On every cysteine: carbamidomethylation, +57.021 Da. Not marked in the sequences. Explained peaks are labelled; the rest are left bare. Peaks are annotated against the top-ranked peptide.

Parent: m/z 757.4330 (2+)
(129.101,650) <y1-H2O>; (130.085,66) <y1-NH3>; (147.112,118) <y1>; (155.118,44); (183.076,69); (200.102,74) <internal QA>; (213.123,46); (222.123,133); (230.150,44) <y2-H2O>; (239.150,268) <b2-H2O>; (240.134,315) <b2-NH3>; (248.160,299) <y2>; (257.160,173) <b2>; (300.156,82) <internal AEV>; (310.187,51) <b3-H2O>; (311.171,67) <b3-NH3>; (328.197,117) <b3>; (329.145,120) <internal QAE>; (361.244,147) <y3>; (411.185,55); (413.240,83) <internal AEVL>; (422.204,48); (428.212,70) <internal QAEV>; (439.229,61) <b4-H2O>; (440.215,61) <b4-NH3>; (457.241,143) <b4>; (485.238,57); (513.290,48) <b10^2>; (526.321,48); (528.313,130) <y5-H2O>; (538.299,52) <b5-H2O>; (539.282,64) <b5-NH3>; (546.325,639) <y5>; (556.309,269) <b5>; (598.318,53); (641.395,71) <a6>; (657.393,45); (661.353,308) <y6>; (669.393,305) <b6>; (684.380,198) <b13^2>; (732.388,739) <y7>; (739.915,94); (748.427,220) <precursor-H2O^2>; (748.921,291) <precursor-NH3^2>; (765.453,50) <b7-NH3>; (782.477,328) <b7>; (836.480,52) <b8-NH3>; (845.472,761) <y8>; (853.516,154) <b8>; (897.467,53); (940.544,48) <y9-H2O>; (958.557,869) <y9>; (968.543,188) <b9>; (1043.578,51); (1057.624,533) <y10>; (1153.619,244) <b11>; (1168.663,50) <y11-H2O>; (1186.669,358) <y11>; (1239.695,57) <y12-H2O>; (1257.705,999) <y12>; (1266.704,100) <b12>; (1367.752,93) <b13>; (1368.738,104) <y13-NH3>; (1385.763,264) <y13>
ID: KQAEVLLADGQLTK
ID confidence: secure, 99%
Formula: C66H116N18O22; Calculated mass: 1512.8512 Da; Mass error: +0.2 ppm; Bond coverage: 13 of 13; Order not fixed by the main ion series: none

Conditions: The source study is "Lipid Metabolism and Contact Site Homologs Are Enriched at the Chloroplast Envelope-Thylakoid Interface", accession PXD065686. Material from Lathyrus oleraceus was analysed. Peptides were generated by digestion with trypsin. Instrument | Orbitrap Eclipse.